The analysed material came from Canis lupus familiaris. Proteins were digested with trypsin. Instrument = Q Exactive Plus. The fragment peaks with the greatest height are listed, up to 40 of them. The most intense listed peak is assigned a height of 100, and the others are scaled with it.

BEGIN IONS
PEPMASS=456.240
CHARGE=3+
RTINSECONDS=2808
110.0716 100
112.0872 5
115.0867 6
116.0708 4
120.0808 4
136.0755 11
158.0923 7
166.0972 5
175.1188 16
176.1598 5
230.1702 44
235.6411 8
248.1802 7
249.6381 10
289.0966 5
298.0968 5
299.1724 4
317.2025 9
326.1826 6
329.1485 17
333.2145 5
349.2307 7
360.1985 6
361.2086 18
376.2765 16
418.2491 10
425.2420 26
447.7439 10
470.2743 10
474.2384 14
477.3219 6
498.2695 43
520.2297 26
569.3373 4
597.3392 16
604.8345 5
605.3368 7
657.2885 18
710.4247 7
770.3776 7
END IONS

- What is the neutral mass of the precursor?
  Multiplying (m/z − 1.00728) by 3 gives a neutral mass of 1365.698 Da.

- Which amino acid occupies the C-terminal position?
  R, that is, arginine.

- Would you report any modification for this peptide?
  Yes. What should be reported: a TMT 6/10/11-plex tag on the N-terminus and carbamidomethylation on C6.

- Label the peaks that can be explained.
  {"175.12": "y1", "360.20": "y3", "520.23": "y4", "657.29": "y5", "329.15": "y5²⁺", "770.38": "y6", "361.21": "b1", "498.27": "b2", "249.64": "b2²⁺", "597.34": "b3", "299.17": "b3²⁺", "710.42": "b4", "158.09": "y1-NH3", "333.21": "a1", "470.27": "a2", "569.34": "a3", "289.10": "int. C[Carbamidomethyl]Q", "298.10": "int. HC[Carbamidomethyl]", "110.07": "immonium H", "112.09": "immonium R-NH3", "230.17": "tag ion"}

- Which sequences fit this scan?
  [TMT6plex]-MHVLHC[Carbamidomethyl]QGR
Confidence: 0.99
Also possible: none found

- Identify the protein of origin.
  Complement component C7 (C7, A0A8P0T2K7), residues 746 to 754; the same sequence is also encoded elsewhere (other genes: 7).

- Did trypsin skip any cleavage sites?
  No missed cleavages.